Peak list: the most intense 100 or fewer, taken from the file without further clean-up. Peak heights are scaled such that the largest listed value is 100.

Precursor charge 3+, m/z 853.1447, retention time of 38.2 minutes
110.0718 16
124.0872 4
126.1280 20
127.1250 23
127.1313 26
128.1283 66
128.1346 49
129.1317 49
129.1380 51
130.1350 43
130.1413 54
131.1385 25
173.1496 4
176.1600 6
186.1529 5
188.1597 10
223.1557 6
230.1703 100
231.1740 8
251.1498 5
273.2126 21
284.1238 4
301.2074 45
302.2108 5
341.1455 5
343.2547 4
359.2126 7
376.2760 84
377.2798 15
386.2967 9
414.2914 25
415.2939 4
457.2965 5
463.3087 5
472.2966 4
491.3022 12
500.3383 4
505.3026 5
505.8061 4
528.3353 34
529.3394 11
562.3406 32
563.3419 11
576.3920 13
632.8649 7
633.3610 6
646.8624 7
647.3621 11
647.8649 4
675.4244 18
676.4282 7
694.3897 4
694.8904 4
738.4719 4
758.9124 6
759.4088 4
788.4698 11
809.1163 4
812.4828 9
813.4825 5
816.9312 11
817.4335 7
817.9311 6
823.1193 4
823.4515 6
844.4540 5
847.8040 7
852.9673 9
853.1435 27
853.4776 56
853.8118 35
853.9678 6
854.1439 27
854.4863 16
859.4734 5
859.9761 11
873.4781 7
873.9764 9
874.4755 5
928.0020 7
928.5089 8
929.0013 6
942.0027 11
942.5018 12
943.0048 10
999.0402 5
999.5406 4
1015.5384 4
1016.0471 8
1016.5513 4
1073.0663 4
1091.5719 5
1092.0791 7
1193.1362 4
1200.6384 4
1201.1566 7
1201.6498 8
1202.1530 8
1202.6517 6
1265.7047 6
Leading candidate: [+229.1629]-AINPIDRPGEPENLHIADK[+229.1629] (very strong, 99%)
Precursor mass error: +2.2 ppm | Explained intensity: 83% | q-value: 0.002 | Observed mass: 2556.412 Da | Cleavage: one end was not made by the enzyme | Order not fixed by the main ion series: P4-I5, D6-R7, P8-E10, P11-N13
Interpreted peaks: 376.28 [y1], 491.30 [y2], 562.34 [y3], 675.42 [y4], 812.48 [y5], 1265.70 [y9], 1015.54 [y16(2+)], 301.21 [b1], 414.29 [b2], 528.34 [b3], 738.47 [b5], 505.30 [b7(2+)], 646.86 [b10(2+)], 816.93 [b13(2+)], 873.48 [b14(2+)], 942.00 [b15(2+)], 1091.57 [b18(2+)], 844.45 [y13-NH3(2+)], 273.21 [a1], 386.30 [a2], 500.34 [a3], 853.14 [precursor(3+)], 223.16 [int(LH-CO)], 251.15 [int(LH)], 284.12 [int(PGE)], 341.15 [int(PEN)], 110.07 [H immonium], 230.17 [cleaved tag], 126.13 [reporter ion], 127.13 [reporter ion], 127.13 [reporter ion], 128.13 [reporter ion], 128.13 [reporter ion], 129.13 [reporter ion], 129.14 [reporter ion], 130.14 [reporter ion], 130.14 [reporter ion], 131.14 [reporter ion], 231.17 [cleaved tag 13C], 302.21 [b1 13C], 377.28 [y1 13C], 415.29 [b2 13C], 505.81 [b7(2+) 13C], 529.34 [b3 13C], 563.34 [y3 13C], 647.36 [b10(2+) 13C], 647.86 [b10(2+) 13C2], 676.43 [y4 13C], 813.48 [y5 13C], 817.43 [b13(2+) 13C], 817.93 [b13(2+) 13C2], 853.48 [precursor(3+) 13C], 853.81 [precursor(3+) 13C2], 854.14 [precursor(3+) 13C3], 873.98 [b14(2+) 13C], 874.48 [b14(2+) 13C2], 942.50 [b15(2+) 13C], 943.00 [b15(2+) 13C2], 1016.05 [y16(2+) 13C], 1016.55 [y16(2+) 13C2], 1092.08 [b18(2+) 13C]

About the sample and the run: Biological source: Mus musculus. Recorded for this sample: strain: C57BL/6 background; material: tibialis anterior muscle; health: mixed: healthy and Duchenne muscular dystrophy models; time: 16 weeks of age; multiplexed genotypes: wild type, mdx, mdx52 (3 mice each); fraction: IEF fraction 67. Proteolysis was carried out with trypsin. How were the spectra acquired? On Q Exactive, using HCD.